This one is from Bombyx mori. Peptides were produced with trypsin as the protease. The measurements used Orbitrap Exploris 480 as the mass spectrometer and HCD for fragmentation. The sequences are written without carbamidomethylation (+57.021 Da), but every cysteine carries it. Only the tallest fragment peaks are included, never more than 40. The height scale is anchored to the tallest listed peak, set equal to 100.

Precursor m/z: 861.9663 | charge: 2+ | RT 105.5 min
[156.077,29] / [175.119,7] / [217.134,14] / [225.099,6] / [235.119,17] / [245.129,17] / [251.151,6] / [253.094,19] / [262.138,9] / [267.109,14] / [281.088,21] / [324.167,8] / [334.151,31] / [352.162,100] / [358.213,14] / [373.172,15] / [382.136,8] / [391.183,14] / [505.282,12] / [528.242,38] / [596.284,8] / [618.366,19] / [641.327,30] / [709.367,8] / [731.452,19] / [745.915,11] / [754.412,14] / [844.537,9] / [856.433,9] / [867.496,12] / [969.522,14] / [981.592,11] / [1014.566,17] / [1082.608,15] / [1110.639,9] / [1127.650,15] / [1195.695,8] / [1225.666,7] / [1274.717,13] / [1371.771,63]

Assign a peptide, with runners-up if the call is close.
VDHPFLFLILHEDK
Confidence in the match: almost certain

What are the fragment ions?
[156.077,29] [?] / [175.119,7] [?] / [217.134,14] [internal PF-28] / [225.099,6] [internal DH-28] / [235.119,17] [internal HP] / [245.129,17] [internal PF] / [251.151,6] [internal LH] / [253.094,19] [internal DH] / [262.138,9] [y2] / [267.109,14] [internal HE] / [281.088,21] [?] / [324.167,8] [a3] / [334.151,31] [b3-18] / [352.162,100] [b3] / [358.213,14] [internal PFL] / [373.172,15] [y3-18] / [382.136,8] [internal HED] / [391.183,14] [y3] / [505.282,12] [internal PFLF] / [528.242,38] [y4] / [596.284,8] [b5] / [618.366,19] [internal PFLFL] / [641.327,30] [y5] / [709.367,8] [b6] / [731.452,19] [internal PFLFLI] / [745.915,11] [y12-18(2+)] / [754.412,14] [y6] / [844.537,9] [?] / [856.433,9] [b7] / [867.496,12] [y7] / [969.522,14] [b8] / [981.592,11] [?] / [1014.566,17] [y8] / [1082.608,15] [b9] / [1110.639,9] [?] / [1127.650,15] [y9] / [1195.695,8] [b10] / [1225.666,7] [?] / [1274.717,13] [y10] / [1371.771,63] [y11]